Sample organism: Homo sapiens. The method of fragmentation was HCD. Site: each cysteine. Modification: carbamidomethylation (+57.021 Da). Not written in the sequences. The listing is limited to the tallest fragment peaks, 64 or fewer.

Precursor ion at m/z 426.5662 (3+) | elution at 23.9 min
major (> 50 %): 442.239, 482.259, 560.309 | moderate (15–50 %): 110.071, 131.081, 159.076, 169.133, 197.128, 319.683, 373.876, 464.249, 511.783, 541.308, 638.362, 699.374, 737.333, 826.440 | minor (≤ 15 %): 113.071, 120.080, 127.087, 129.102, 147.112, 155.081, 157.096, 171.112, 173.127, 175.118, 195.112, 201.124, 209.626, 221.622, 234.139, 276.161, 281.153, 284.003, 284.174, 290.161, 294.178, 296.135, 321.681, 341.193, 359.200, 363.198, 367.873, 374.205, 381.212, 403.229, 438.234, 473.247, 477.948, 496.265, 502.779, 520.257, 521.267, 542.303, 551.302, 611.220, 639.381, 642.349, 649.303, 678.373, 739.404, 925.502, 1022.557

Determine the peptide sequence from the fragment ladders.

The precursor's neutral mass is 1276.677 Da, given m/z 426.5662 and charge 3+.

y ions, from the C-terminus, starting at water plus a proton (19.018):
y1 147.112: +128.094 = K
y2 284.174: +137.062 = H
y3 341.193: +57.019 = G
y4 442.239: +101.046 = T
y5 541.308: +99.069 = V
y6 638.362: +97.054 = P
y7 739.404: +101.042 = T
y8 826.440: +87.036 = S
y9 925.502: +99.062 = V
y10 1022.557: +97.055 = P
End of the y ladder to MH+: 255.13 = a gap (residues unknown)

Combined: [255.13 Da]PVSTPVTGHK. These steps give only the mass of each gap.

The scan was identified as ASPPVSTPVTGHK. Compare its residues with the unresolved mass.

Gap 255.13 -> ASP (255.122)
Total: 1276.678 Da calculated, 1276.677 Da from the precursor.

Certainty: 99%
Peaks accounted for: 560.309: y11²⁺, 442.239: y4, 482.259: internal PPVST, 511.783: y10²⁺, 638.362: y6, 373.876: y11³⁺, 131.081: a2, 319.683: y6²⁺, 826.440: y8, 159.076: b2, 169.133: internal PV-CO, 541.308: y5, 197.128: internal PV, 110.071: imm. H, 1022.557: y10, 129.102: y1-H2O, 341.193: y3, 925.502: y9, 147.112: y1, 294.178: internal PPV, 284.174: y2, 173.127: internal VT-CO, 296.135: internal TGH, 381.212: internal SPPV, 221.622: y4²⁺, 551.302: y11-H2O²⁺, 502.779: y10-H2O²⁺, 521.267: b6-H2O, 201.124: internal VT, 739.404: y7, 195.112: internal PP